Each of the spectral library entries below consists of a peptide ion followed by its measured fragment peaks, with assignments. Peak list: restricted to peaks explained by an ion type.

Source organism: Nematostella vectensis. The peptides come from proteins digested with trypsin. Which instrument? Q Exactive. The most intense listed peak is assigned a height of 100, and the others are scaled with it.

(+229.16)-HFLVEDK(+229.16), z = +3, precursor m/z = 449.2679
102.055 [6] <immonium E>, 110.071 [1] <immonium H>, 120.081 [75] <immonium F>, 185.164 [5] <int LV-CO>, 201.123 [6] <int VE-CO>, 213.159 [1] <int LV>, 229.118 [3] <int VE>, 230.169 [34] <intact tag>,
233.164 [3] <int FL-CO>, 261.159 [1] <int FL>, 339.233 [8] <a1>, 367.228 [89] <b1>, 376.274 [46] <y1>, 486.301 [18] <a2>, 491.301 [35] <y2>, 514.296 [100] <b2>,
599.384 [30] <a3>, 602.333 [11] <y3-H2O>, 620.343 [42] <y3>, 627.379 [36] <b3>, 698.452 [2] <a4>, 701.399 [1] <y4-H2O>, 719.411 [18] <y4>, 726.447 [3] <b4>
Estimated confidence: 0.99

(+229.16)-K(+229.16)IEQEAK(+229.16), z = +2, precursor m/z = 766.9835
230.169 [100] <intact tag>, 376.274 [28] <y1>, 447.312 [27] <y2>, 543.832 [5] <b5++>, 559.432 [8] <a1>, 576.354 [10] <y3>, 587.425 [40] <b1>, 672.516 [5] <a2>,
687.386 [4] <y4-NH3>, 700.511 [13] <b2>, 704.411 [14] <y4>, 757.982 [11] <parent-H2O++>, 815.436 [3] <y5-H2O>, 829.551 [22] <b3>, 833.454 [16] <y5>, 929.616 [4] <a4>,
946.536 [24] <y6>, 957.612 [13] <b4>, 1058.661 [5] <a5>, 1086.651 [29] <b5>, 1157.688 [13] <b6>
Estimated confidence: 0.90
Other contenders: (+229.16)-K(+229.16)LEQEAK(+229.16) [0.05]

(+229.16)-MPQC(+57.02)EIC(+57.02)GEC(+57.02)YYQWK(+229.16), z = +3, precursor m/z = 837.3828
102.055 [9] <immonium E>, 133.043 [31] <immonium C(cam)>, 136.075 [52] <immonium Y>, 230.169 [100] <intact tag>, 347.101 [19] <int C(+57.02)GE>, 361.209 [26] <b1>, 376.274 [70] <y1>, 562.353 [52] <y2>,
586.320 [19] <b3>, 673.385 [9] <y3-NH3>, 690.411 [23] <y3>, 746.350 [15] <b4>, 847.395 [8] <a5>, 853.474 [22] <y4>, 875.391 [44] <b5>, 988.471 [29] <b6>,
1176.569 [7] <y6>, 1334.574 [8] <b9>
Estimated confidence: 0.99

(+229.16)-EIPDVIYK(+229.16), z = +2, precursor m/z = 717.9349
136.075 [4] <immonium Y>, 213.086 [6] <int PD>, 230.169 [49] <intact tag>, 312.154 [12] <int PDV>, 331.216 [19] <a1>, 359.211 [100] <b1>, 376.274 [28] <y1>, 425.238 [5] <int IPDV>,
444.300 [24] <a2>, 472.295 [51] <b2>, 539.337 [33] <y2>, 652.421 [16] <y3>, 684.374 [30] <b4>, 708.926 [4] <parent-H2O++>, 751.488 [24] <y4>, 783.442 [15] <b5>,
866.517 [5] <y5>, 896.525 [11] <b6>, 963.568 [63] <y6>, 1059.589 [4] <b7>, 1076.650 [9] <y7>
Estimated confidence: 0.99

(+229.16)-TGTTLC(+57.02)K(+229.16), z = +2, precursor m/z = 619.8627
133.043 [6] <immonium C(cam)>, 230.169 [100] <intact tag>, 303.222 [10] <a1>, 331.216 [16] <b1>, 376.274 [18] <y1>, 388.238 [8] <b2>, 461.292 [4] <a3>, 489.285 [9] <b3>,
536.304 [23] <y2>, 562.338 [4] <a4>, 590.333 [14] <b4>, 610.855 [19] <parent-H2O++>, 649.388 [12] <y3>, 675.419 [5] <a5>, 703.415 [13] <b5>, 750.434 [13] <y4>,
835.453 [4] <a6>, 851.487 [6] <y5>, 863.449 [8] <b6>, 908.504 [23] <y6>
Estimated confidence: 0.99